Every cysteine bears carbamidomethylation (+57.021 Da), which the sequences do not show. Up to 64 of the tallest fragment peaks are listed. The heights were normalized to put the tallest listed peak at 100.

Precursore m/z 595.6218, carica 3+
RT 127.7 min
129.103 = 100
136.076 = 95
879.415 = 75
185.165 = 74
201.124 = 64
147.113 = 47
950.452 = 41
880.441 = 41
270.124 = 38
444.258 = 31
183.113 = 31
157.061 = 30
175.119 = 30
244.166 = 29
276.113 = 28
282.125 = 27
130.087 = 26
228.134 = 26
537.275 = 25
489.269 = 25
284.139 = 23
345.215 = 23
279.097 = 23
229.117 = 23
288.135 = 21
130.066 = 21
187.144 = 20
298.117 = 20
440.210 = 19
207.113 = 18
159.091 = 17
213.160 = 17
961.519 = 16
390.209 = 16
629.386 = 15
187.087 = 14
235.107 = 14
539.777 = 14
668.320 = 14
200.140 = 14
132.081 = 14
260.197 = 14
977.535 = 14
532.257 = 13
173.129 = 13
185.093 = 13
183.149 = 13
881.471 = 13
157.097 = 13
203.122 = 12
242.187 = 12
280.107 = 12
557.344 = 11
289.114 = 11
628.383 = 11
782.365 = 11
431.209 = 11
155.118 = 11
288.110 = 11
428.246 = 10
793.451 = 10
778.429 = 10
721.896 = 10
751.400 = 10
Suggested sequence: EWYDIKAPNMFNTR [confident, 99%]
Modified residues: none; Theoretical neutral mass: 1783.8352 Da; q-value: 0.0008; Protein's organism: Caenorhabditis elegans; Stretches of unproven order: E1-I5, N12-T13
Annotation:
136.076,imm. Y
879.415,y7
950.452,y8
175.119,y1
537.275,y4
288.135,a2
298.117,b2-H2O
440.210,y7(2+)
159.091,imm. W
390.209,y3
539.777,y9(2+)
668.320,y5
782.365,y6
431.209,y7-H2O(2+)

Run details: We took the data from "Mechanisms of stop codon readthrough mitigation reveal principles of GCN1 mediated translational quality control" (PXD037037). Species listed for the study: Caenorhabditis elegans and Homo sapiens. Peptides were generated by digestion with trypsin. The peptide ions were fragmented by HCD; the mass spectrometer was Q Exactive HF.